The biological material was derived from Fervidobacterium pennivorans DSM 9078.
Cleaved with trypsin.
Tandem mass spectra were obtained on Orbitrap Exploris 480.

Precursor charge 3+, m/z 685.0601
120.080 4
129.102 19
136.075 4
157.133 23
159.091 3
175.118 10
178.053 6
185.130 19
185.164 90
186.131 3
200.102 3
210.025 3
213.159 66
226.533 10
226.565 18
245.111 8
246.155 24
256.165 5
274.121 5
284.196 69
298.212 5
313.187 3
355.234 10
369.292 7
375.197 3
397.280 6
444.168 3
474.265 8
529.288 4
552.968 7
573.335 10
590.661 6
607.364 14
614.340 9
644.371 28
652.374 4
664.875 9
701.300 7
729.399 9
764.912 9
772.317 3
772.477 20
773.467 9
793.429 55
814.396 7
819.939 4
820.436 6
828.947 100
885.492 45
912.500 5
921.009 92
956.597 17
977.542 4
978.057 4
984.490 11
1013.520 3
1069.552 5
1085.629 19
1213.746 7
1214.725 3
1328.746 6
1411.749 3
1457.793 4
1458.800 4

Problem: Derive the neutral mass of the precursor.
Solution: Multiplying (m/z − 1.00728) by 3 gives a neutral mass of 2052.158 Da.

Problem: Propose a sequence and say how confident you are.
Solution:
#1 VIAIAGAEDKEAIKAVVEAR - almost certain

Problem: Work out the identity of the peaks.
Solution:
| m/z | ion |
|---|---|
| 175.118 | y1 |
| 185.164 | a2 |
| 200.102 | AGA internal |
| 213.159 | b2 |
| 246.155 | y2 |
| 256.165 | AIA internal |
| 284.196 | b3 |
| 298.212 | IAI internal |
| 313.187 | AIAG internal |
| 375.197 | y3 |
| 397.280 | b4 |
| 474.265 | y4 |
| 573.335 | y5 |
| 590.661 | y17^3+ |
| 607.364 | y11^2+ |
| 614.340 | y18^3+ |
| 644.371 | y6 |
| 664.875 | y12^2+ |
| 729.399 | y13^2+ |
| 764.912 | y14^2+ |
| 793.429 | y15^2+ |
| 819.939 | y16-18^2+ |
| 820.436 | y16-17^2+ |
| 828.947 | y16^2+ |
| 885.492 | y17^2+ |
| 912.500 | y18-17^2+ |
| 921.009 | y18^2+ |
| 977.542 | y19^2+ |
| 1085.629 | y10 |
| 1328.746 | y12 |
| 1457.793 | y13 |
| 1458.800 | y13 13C |